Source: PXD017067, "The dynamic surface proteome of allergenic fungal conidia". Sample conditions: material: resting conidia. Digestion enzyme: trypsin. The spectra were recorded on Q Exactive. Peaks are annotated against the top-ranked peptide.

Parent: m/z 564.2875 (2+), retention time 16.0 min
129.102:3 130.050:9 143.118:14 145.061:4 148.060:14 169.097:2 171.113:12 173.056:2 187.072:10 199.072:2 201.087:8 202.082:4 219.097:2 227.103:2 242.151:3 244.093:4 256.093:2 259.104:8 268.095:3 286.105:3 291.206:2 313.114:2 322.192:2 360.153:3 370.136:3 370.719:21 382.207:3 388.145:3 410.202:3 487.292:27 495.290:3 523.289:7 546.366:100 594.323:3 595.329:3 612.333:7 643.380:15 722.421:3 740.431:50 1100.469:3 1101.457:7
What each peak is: y8 740.431, y8++ 370.719, y7 643.380, b4 259.104, internal-PPSGAL 523.289, internal-GGE 244.093, b2 145.061, b3 202.082, b5-H2O 370.136, internal-PPSGA 410.202, a5 360.153, y1-H2O 129.102, b5 388.145, y8-H2O 722.421, internal-GAL 242.151, y7++ 322.192
Possible sequences:
1) SGGGEPPSGALAK (high)
Mods: none
Molecular formula: C47H78N14O18
Calculated mass: 1126.5619 Da
Mass error: -1.2 ppm
Explained intensity: 36%
Cleavages seen: 5 of 12
Observed mass: 1126.560 Da
Stretches of unproven order: S1-G2, P7-K13